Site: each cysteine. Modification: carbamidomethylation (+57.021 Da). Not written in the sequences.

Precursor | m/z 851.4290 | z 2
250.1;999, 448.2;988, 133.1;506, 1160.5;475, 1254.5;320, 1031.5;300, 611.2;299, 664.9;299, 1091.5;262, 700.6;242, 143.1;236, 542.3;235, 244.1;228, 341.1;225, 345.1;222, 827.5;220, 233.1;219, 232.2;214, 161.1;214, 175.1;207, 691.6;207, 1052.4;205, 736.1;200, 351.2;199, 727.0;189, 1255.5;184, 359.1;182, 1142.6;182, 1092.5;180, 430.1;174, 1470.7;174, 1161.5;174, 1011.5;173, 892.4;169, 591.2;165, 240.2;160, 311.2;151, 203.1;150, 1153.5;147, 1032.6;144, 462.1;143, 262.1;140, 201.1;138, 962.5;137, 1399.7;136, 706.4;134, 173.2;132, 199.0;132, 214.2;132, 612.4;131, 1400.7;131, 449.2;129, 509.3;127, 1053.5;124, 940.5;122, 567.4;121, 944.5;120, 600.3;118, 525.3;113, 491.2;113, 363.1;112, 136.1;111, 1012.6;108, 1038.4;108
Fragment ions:
| m/z | ion |
|---|---|
| 161.1 | y2 |
| 232.2 | y3 |
| 827.5 | y9 |
| 940.5 | y10 |
| 1011.5 | y11 |
| 1400.7 | y14 |
| 201.1 | b2 |
| 1031.5 | b9 |
| 1160.5 | b10 |
| 664.9 | b12++ |
| 1399.7 | b13 |
| 1470.7 | b14 |
| 143.1 | y2-H2O |
| 525.3 | y7-NH3 |
| 1254.5 | y13-NH3 |
| 173.2 | a2 |
| 542.3 | y7 or b5-H2O |
| 1142.6 | y12 or b10-H2O |
| 1012.6 | y11 isotope |
| 1032.6 | b9 isotope |
| 1161.5 | b10 isotope |
| 1255.5 | y13-NH3 isotope |
Candidate sequences:
  SLTEEMALREPAAAAAA	high
Modifications: none
Chemical formula: C71H120N20O26S
Mass error: +1.8 ppm
Intensity explained: 33%
Cleavages seen: 11 of 16
Measured neutral mass: 1700.843 Da
Residues whose order the peaks leave open: S1-L2, E4-M6, P11-A12

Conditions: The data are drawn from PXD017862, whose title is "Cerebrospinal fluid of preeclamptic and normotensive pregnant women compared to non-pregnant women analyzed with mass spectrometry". organism=Homo sapiens. The study asks whether pregnancy-related proteins in cerebrospinal fluid are associated with preeclampsia. CSF collected at spinal anesthesia from preeclamptic women, normotensive pregnant women and non-pregnant women was compared by label-free proteomics. Conditions of this sample: material: cerebrospinal fluid; clinical group: non-pregnant. Proteins were digested with trypsin. Instrument and fragmentation method: Orbitrap Fusion Lumos, HCD. Fragment m/z values are accurate only to about 0.5.